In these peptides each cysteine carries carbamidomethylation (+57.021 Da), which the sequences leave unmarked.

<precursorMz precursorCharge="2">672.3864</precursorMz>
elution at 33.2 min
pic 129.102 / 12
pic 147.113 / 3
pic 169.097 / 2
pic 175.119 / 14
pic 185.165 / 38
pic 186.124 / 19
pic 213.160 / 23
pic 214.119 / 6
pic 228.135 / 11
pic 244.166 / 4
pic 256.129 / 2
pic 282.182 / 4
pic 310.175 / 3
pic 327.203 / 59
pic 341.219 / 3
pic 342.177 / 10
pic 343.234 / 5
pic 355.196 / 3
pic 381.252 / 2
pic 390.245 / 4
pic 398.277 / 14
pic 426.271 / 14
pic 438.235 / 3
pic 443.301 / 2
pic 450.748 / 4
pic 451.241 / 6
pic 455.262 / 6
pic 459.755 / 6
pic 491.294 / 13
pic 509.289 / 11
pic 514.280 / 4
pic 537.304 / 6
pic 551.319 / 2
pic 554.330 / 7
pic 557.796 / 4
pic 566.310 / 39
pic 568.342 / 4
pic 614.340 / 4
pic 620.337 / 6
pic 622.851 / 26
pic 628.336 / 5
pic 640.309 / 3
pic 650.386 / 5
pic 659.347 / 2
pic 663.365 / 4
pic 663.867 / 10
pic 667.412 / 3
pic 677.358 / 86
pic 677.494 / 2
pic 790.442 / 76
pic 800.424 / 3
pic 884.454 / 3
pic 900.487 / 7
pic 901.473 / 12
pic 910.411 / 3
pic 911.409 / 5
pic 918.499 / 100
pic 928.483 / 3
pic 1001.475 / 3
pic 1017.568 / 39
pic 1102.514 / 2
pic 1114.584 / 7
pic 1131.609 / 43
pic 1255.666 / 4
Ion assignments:
| m/z | ion |
|---|---|
| 175.119 | y(1) |
| 185.165 | a(2) |
| 186.124 | int(NV-CO) |
| 213.160 | b(2) |
| 214.119 | int(NV) |
| 228.135 | int(LN) |
| 310.175 | b(3)-NH3 |
| 327.203 | b(3) |
| 341.219 | int(VQL) |
| 342.177 | int(NVQ) |
| 390.245 | y(3) |
| 398.277 | a(4) |
| 426.271 | b(4) |
| 450.748 | y(8)-H2O 2+ |
| 451.241 | y(8)-NH3 2+ |
| 455.262 | int(LNVQ) |
| 459.755 | y(8) 2+ |
| 491.294 | y(4) |
| 509.289 | y(9) 2+ |
| 537.304 | b(5)-NH3 |
| 554.330 | b(5) |
| 557.796 | y(10)-NH3 2+ |
| 566.310 | y(10) 2+ |
| 614.340 | y(11)-NH3 2+ |
| 620.337 | y(5) |
| 622.851 | y(11) 2+ |
| 650.386 | b(6)-NH3 |
| 659.347 | y(6)-H2O |
| 663.867 | p-NH3 2+ |
| 667.412 | b(6) |
| 677.358 | y(6) |
| 790.442 | y(7) |
| 900.487 | y(8)-H2O |
| 901.473 | y(8)-NH3 |
| 918.499 | y(8) |
| 1017.568 | y(9) |
| 1114.584 | y(10)-NH3 |
| 1131.609 | y(10) |
Peptide: VLNVQLGETSKR, secure, 99%
Modifications: none
Elemental formula: C57H102N18O19
Calculated monoisotopic mass: 1342.7569 Da
Precursor error: +1.0 ppm
Backbone bonds with an ion: 10 of 11
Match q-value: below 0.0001
Protein match: Protein RETICULATA-RELATED 1, chloroplastic (KIW84_056920, A0A9D5ALS9)

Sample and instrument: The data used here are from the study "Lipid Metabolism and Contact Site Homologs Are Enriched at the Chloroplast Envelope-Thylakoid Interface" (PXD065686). The sample comes from Lathyrus oleraceus. Sample conditions: material: chloroplast membrane fraction; extract: sucrose gradient membrane fraction, in-gel tryptic digest. The enzyme used for digestion was trypsin. Mass spectrometer used: Orbitrap Eclipse.